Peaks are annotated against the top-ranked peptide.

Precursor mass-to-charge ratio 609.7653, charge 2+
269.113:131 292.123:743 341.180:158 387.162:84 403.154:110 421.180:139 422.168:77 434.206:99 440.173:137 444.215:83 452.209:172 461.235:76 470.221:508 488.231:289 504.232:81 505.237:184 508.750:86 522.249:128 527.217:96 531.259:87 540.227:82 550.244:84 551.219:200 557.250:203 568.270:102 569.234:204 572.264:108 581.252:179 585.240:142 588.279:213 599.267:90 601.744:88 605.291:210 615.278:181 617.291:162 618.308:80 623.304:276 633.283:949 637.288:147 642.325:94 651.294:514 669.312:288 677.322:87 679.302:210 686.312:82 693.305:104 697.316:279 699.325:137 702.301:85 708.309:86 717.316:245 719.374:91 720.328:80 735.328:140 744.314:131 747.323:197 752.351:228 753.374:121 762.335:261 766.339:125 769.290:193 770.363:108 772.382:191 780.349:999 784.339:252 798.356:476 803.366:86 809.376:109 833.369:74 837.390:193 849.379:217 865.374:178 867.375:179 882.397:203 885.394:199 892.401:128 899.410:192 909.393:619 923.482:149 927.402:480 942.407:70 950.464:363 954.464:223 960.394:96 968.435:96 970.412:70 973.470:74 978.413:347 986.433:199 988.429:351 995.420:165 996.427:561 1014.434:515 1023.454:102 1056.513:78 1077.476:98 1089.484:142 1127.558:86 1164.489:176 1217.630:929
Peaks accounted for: 292.123 y2+ +SW, 988.429 y7+, 1089.484 y8+ +T, 488.231 b4+, 651.294 b5+ +Y, 798.356 b6+ +F, 927.402 b7+ +E, 1014.434 b8+ +S, 403.154 y3-H2O+, 970.412 y7-H2O+, 341.180 b3-H2O+, 470.221 b4-H2O+, 633.283 b5-H2O+, 780.349 b6-H2O+, 909.393 b7-H2O+, 996.427 b8-H2O+, 623.304 a5+, 770.363 a6+, 899.410 a7+, 986.433 a8+, 422.168 int EYF-H2O, 440.173 int EYF, 522.249 int TKEY, 527.217 int YFES, 568.270 int KEYF
Shortlist:
- ETKEYFESW 99%
Modified residues: none
Precursor mass error: -6.6 ppm
From protein: Lanosterol 14-alpha demethylase (CYP51A1, Q16850)
Protein positions: 184-192
Protein's organism: Homo sapiens
Observed mass: 1217.516 Da
Order not fixed by the main ion series: K3-E4

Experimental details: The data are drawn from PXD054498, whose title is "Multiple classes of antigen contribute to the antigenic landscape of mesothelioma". Species: Homo sapiens. Sample details: material: pleural effusion cells; clinical group: epithelioid malignant pleural mesothelioma; extract: HLA class I peptides (W6/32 immunoprecipitation). Proteolytic digestion was not part of the sample preparation. Note that the instrument was Bruker Daltonics timsTOF series.